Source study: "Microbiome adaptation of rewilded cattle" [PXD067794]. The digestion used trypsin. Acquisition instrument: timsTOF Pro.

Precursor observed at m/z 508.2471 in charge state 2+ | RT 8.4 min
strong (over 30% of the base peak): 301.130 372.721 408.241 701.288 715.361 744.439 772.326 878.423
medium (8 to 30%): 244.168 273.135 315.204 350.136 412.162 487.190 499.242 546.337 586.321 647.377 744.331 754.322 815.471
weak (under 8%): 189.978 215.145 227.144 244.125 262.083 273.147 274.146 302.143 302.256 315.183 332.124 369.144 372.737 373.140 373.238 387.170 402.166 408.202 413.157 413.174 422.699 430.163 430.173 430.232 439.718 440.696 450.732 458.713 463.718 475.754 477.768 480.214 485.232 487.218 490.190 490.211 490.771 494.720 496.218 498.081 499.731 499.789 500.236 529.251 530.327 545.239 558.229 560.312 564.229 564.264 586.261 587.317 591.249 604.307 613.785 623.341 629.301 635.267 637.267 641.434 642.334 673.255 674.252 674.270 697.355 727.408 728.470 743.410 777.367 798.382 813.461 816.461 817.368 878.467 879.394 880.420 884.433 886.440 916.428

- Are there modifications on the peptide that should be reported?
  No modifications to list.

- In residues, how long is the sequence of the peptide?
  9 residues in total.

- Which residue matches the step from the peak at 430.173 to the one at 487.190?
  The residue mass of glycine (G) is 57.021, which matches the gap of 57.017.

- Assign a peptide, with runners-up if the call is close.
  HYEGVDAPK (0.99)

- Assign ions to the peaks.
  244.168 y2 | 273.135 a2 | 301.130 b2 | 315.204 y3 | 332.124 int(YEG-H2O) | 350.136 int(YEG) | 412.162 b3-H2O | 430.173 b3 | 430.232 y4 | 439.718 y8(2+) | 487.190 b4 | 499.242 precursor-H2O(2+) | 499.731 precursor-NH3(2+) | 586.261 b5 | 586.321 y6 | 697.355 y7-H2O | 701.288 b6 | 715.361 y7 | 744.331 a7 | 754.322 b7-H2O | 772.326 b7 | 878.423 y8

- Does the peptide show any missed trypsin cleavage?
  The peptide contains none.